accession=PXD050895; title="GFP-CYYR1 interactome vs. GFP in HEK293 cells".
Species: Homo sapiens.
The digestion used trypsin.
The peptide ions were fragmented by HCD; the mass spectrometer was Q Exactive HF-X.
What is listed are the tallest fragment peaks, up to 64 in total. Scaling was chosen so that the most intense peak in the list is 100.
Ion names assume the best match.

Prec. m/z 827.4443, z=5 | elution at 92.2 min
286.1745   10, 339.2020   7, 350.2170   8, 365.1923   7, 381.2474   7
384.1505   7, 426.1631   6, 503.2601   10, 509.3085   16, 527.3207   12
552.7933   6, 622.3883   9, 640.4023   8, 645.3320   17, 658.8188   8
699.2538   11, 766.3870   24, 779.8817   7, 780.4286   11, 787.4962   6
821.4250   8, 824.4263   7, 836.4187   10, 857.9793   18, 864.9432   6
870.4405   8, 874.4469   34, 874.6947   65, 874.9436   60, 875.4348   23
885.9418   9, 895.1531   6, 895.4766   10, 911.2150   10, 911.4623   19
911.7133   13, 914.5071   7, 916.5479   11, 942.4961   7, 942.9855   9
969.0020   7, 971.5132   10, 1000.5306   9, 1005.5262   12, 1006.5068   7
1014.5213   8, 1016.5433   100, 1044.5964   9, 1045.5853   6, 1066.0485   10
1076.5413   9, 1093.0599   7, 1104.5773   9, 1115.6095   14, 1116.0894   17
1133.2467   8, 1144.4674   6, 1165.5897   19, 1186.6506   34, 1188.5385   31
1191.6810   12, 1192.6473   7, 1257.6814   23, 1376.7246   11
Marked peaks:
- 365.1923: b3
- 780.4286: y7
- 1192.6473: b21 2+
Sequence: NHLVTLPEAIHFLTEIEVLDVRENPNLVM[+15.9949]PPKPADR (tentative, 60%)
Measured neutral mass: 4132.185 Da
Likely co-fragmented peptide: HLVMGDIPAAVNAFQEAASLLGKK (3+), giving b3 350.2170, b7 766.3870, y9 916.5479, y11 1191.6810